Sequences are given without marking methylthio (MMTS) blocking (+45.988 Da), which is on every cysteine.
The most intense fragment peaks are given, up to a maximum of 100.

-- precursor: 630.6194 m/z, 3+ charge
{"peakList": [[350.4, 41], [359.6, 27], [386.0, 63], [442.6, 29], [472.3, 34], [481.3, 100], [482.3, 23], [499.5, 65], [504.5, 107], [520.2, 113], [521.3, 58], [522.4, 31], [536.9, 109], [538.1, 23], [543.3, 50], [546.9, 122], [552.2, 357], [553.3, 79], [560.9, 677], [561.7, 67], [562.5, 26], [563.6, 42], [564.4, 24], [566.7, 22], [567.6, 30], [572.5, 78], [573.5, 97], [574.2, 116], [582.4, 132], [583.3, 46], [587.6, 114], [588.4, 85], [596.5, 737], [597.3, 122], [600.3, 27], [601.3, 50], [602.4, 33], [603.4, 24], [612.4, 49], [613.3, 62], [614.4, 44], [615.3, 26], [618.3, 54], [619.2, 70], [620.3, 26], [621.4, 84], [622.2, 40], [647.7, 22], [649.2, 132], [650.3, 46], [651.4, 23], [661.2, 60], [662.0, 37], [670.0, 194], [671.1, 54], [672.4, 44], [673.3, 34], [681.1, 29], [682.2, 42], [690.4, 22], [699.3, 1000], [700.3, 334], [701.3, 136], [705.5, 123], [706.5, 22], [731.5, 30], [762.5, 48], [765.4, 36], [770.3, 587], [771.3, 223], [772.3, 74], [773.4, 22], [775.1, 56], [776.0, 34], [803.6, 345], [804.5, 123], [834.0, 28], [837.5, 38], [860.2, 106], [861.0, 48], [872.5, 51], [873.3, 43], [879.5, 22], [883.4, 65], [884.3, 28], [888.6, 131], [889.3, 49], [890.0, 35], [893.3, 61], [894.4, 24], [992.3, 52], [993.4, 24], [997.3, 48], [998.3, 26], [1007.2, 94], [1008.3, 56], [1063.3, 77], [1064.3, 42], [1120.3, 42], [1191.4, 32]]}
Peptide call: KELCEPFNLAFANCAK
Certainty: secure
Formula: C82H128N20O23S4 | Monoisotopic mass: 1888.8344 Da | Bond coverage: 8 of 15 | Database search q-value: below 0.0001 | Taxon: Bemisia tabaci | Precursor neutral mass: 1888.836 Da
Ions assigned: 699.3 (y6), 596.5 (b10^2+), 560.9 (b9^2+), 770.3 (y7), 552.2 (y5), 700.3 (y6 isotope), 771.3 (y7 isotope), 670.0 (b11^2+), 649.2 (b5), 705.5 (b12^2+), 520.2 (b4), 504.5 (b8^2+), 481.3 (y4), 621.4 (y11^2+), 553.3 (y5 isotope), 883.4 (y8), 893.3 (b7), 650.3 (b5 isotope), 1191.4 (b10), 884.3 (y8 isotope), 894.4 (b7 isotope), 482.3 (y4 isotope)

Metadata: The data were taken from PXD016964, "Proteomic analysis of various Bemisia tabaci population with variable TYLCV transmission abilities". Material from Bemisia tabaci was analysed. Experimental condition: material: whole adult insects; medium: cotton seedlings. Cleaved with trypsin. What were the spectra measured on? LTQ Orbitrap Velos. Fragments were measured at unit resolution, so match them within 0.5 m/z.